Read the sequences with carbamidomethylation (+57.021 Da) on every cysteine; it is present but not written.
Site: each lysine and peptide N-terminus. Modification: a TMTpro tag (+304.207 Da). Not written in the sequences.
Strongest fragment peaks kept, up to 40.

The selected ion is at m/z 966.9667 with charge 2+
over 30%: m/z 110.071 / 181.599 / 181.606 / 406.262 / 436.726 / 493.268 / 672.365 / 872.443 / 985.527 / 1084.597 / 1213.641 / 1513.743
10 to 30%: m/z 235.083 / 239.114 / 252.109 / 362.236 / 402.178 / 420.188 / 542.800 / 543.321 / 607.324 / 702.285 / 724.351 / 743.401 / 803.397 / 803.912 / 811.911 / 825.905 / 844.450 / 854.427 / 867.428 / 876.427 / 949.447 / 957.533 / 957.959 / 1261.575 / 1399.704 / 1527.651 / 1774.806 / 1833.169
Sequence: THEAEIVEGENHTY, 99%
Theoretical neutral mass: 1931.9186 Da | Precursor error: +0.1 ppm | Intensity explained: 70% | Bonds covered: 12 of 13 | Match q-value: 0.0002 | Protein: Filamin-A (Flna, Q8BTM8) | Taxon: Mus musculus | Cleavage: one end was not made by the enzyme | Residues the ladder does not order: G9-E10
Assigned peaks: 420.188 y3+ | 1261.575 y11+ | 406.262 b1+ | 543.321 b2+ | 672.365 b3+ | 743.401 b4+ | 872.443 b5+ | 985.527 b6+ | 1084.597 b7+ | 542.800 b7++ | 1213.641 b8+ | 607.324 b8++ | 1399.704 b10+ | 1513.743 b11+ | 825.905 b12++ | 876.427 b13++ | 402.178 y3-H2O+ | 702.285 y6-H2O+ | 854.427 b5-H2O+ | 867.428 b13-H2O++ | 844.450 a5+ | 957.533 a6+ | 957.959 parent-H2O++ | 239.114 int HT | 252.109 int NH | 110.071 Imm-H

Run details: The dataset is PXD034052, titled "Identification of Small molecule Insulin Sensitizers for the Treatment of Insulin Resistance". Sample organism: Mus musculus. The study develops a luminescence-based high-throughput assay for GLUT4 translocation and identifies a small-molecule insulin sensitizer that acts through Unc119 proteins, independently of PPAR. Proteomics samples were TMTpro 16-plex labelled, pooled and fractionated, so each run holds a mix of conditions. Sample details: multiplex: pooled TMTpro-16plex channels of mixed experimental conditions. enzyme=trypsin. Instrument: Orbitrap Eclipse, HCD.